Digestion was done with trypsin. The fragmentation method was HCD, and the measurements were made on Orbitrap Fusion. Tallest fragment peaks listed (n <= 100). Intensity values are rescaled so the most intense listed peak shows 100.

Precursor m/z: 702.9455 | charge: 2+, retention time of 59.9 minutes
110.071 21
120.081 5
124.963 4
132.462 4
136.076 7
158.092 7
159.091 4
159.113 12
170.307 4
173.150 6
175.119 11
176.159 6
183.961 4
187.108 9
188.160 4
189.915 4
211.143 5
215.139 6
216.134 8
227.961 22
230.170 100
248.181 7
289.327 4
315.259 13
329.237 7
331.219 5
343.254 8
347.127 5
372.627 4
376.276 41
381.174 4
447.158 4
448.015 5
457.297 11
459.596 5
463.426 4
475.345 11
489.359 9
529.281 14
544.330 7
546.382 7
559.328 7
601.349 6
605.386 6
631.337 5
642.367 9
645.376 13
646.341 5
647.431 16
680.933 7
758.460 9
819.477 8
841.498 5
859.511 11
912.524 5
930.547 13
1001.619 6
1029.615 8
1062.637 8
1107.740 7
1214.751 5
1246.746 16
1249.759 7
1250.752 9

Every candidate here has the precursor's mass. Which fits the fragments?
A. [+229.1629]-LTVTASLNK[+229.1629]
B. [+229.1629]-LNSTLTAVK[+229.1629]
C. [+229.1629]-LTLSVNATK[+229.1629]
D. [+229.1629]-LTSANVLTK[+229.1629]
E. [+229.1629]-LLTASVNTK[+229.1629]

Final answer: B, [+229.1629]-LNSTLTAVK[+229.1629].

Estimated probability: 99%
Identified fragments: y1+ 376.276, y2+ 475.345, y3+ 546.382, y4+ 647.431, y8+ 1062.637, b1+ 343.254, b2+ 457.297, b3+ 544.330, b4+ 645.376, b5+ 758.460, b6+ 859.511, b7+ 930.547, b8+ 1029.615, b6-H2O+ 841.498, a1+ 315.259, a8+ 1001.619, intact tag 230.170